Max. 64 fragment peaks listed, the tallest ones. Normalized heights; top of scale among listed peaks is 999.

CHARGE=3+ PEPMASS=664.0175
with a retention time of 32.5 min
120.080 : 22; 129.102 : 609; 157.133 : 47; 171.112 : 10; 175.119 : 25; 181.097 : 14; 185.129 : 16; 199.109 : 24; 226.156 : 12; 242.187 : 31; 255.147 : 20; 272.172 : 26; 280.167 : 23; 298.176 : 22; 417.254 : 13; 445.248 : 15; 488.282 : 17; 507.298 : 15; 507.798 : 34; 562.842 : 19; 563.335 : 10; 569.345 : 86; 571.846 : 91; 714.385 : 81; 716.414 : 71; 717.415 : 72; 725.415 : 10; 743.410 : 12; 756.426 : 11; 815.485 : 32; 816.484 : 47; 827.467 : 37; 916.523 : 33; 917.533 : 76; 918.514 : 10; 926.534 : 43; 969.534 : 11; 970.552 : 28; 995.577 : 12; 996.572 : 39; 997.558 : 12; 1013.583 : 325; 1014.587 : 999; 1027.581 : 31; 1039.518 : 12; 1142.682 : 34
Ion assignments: y1 (175.119) | y3 (417.254) | y4 (488.282) | y6 (714.385) | y7 (827.467) | y8 (926.534) | y9 (1027.581) | imm. F (120.080)
Best match: KTFAYTNHTVLPEALER
How sure: probable
Lower-ranked matches: none found
Elemental formula: C90H140N24O27
Calculated monoisotopic mass: 1989.0320 Da
From protein: Glycogen phosphorylase, liver form (Pygl, Q9ET01)
Protein positions: 371-387
Order not fixed by the main ion series: K1-H8, P12-E13, L15-E16

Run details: The sample was taken from Mus musculus. The study asks how amino acids regulate ammonia removal and shows that SIRT4 removes lysine carbamylation from ornithine transcarbamylase (OTC K307) to inactivate it. These two runs are carbamyl-lysine-enriched peptide analyses of mouse liver, used to screen for carbamylated proteins. Recorded for this sample: material: liver; extract: carbamyl-lysine peptide immunoenrichment. The enzyme used for digestion was trypsin. Precursors were fragmented using HCD; instrument: Orbitrap Fusion Lumos.